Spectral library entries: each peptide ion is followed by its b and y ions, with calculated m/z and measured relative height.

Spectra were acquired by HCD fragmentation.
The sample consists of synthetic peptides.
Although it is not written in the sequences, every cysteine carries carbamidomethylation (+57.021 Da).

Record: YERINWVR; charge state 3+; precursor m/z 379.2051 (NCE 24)
175.119 ... 0.070 "y1" | 225.111 ... 0.010 "b3 2+"
274.187 ... 0.090 "y2" | 293.113 ... 0.010 "b2"
422.251 ... 0.300 "y6 2+" | 449.214 ... 0.040 "b3"
460.267 ... 0.110 "y3" | 486.772 ... 1.000 "y7 2+"
562.298 ... 0.030 "b4" | 574.310 ... 0.040 "y4"
676.341 ... 0.030 "b5" | 687.394 ... 0.010 "y5"

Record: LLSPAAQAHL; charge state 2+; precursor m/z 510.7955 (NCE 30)
132.102 ... 0.650 "y1" | 227.175 ... 0.830 "b2"
269.161 ... 0.070 "y2" | 314.207 ... 0.340 "b3"
340.198 ... 0.090 "y3" | 354.195 ... 0.790 "y7 2+"
397.711 ... 0.840 "y8 2+" | 445.248 ... 0.090 "b9 2+"
468.257 ... 0.070 "y4" | 539.294 ... 0.210 "y5"
610.331 ... 0.220 "y6" | 707.383 ... 0.790 "y7"
794.416 ... 1.000 "y8" | 907.500 ... 0.070 "y9"

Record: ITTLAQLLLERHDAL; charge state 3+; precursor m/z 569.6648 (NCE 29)
132.102 ... 0.020 "y1" | 203.139 ... 0.020 "y2"
215.139 ... 0.340 "b2" | 316.187 ... 0.030 "b3"
427.230 ... 0.020 "y7 2+" | 455.225 ... 0.050 "y4"
483.772 ... 0.020 "y8 2+" | 540.314 ... 0.030 "y9 2+"
604.343 ... 0.100 "y10 2+" | 611.326 ... 0.090 "y5"
628.366 ... 0.020 "b6" | 639.862 ... 0.420 "y11 2+"
696.404 ... 0.320 "y12 2+" | 740.369 ... 0.130 "y6"
746.928 ... 1.000 "y13 2+" | 788.446 ... 0.060 "b14 2+"
797.452 ... 0.670 "y14 2+" | 853.453 ... 0.200 "y7"
966.537 ... 0.160 "y8" | 1079.621 ... 0.100 "y9"
1207.679 ... 0.050 "y10" | 1278.716 ... 0.050 "y11"